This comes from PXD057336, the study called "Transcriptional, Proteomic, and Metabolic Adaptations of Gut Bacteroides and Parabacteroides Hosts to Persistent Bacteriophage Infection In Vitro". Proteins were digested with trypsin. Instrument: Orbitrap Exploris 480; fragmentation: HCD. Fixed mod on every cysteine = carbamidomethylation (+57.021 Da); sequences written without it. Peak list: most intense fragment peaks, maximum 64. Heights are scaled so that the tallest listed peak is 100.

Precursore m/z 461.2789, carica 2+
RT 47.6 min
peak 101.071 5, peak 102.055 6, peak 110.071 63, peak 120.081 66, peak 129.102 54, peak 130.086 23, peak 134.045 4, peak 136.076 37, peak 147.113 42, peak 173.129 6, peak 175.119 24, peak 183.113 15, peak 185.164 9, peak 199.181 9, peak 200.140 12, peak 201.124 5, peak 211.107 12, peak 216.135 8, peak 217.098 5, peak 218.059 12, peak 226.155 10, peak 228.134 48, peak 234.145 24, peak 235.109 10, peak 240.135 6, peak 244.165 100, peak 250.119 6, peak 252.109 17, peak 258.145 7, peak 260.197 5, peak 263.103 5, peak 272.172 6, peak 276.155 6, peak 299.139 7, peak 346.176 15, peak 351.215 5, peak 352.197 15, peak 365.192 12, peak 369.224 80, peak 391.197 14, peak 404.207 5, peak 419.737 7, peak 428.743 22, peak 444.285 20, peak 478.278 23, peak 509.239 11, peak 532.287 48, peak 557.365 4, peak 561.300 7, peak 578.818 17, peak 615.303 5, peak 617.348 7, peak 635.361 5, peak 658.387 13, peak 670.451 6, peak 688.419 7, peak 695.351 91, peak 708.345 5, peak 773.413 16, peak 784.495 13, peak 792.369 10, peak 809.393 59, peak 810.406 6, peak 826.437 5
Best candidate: HNILPLSK
Certainty: 99%
Modifications: none; Molecular formula: C42H72N12O11; Backbone bonds with an ion: 6 of 7; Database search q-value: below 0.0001; Measured neutral mass: 920.543 Da; Residues the ladder does not order: P5-L6
What each peak is: 147.113 (y1); 234.145 (y2); 444.285 (y4); 557.365 (y5); 670.451 (y6); 784.495 (y7); 252.109 (b2); 365.192 (b3); 478.278 (b4); 688.419 (b6); 129.102 (y1-H2O); 130.086 (y1-NH3); 216.135 (y2-H2O); 110.071 (imm. H)
Probable second peptide in the scan: INYYPPR (2+, m/z 461.74): 175.119 (y1); 228.134 (b2); 272.172 (y2); 369.224 (y3); 391.197 (b3); 532.287 (y4); 695.351 (y5); 809.393 (y6)